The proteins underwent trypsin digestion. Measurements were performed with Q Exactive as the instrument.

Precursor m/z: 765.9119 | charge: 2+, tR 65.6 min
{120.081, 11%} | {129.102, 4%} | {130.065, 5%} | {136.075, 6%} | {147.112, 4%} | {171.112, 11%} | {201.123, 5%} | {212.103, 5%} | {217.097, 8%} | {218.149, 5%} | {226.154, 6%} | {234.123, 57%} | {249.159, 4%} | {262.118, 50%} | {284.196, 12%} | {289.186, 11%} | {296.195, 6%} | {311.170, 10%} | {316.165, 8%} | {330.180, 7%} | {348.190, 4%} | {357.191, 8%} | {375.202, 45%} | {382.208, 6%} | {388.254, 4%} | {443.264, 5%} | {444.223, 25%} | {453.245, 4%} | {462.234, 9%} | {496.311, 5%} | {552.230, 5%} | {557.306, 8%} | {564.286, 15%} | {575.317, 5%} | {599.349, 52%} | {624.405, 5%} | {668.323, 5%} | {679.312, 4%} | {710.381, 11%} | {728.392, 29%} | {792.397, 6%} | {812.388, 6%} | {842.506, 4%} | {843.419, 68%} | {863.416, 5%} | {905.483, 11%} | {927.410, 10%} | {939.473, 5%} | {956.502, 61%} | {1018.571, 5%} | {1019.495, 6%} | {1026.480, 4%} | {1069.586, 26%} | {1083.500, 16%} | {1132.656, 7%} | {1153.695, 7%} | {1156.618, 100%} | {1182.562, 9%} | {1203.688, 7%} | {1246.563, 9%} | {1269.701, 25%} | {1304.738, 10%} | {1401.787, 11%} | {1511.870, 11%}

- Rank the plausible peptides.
  NFISLLDEPNVAAK
Reliability: firm

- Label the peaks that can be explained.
  120.081 immonium F
129.102 y1-H2O
147.112 y1
171.112 internal VA
201.123 y2-NH3
212.103 internal PN
218.149 y2
234.123 a2
262.118 b2
289.186 y3
311.170 internal PNV
330.180 internal FIS-H2O
348.190 internal FIS
357.191 b3-H2O
375.202 b3
382.208 internal PNVA
388.254 y4
444.223 b4-H2O
453.245 internal PNVAA
462.234 b4
557.306 b5-H2O
575.317 b5
599.349 y6
710.381 y7-H2O
728.392 y7
843.419 y8
939.473 y9-NH3
956.502 y9
1069.586 y10
1156.618 y11
1269.701 y12
Likely interfering peptide: KPTALIILDGFANR [z=2] - b2 226.154, y5 564.286, b6 624.405, y6 679.312, y7 792.397, y8 905.483, y9 1018.571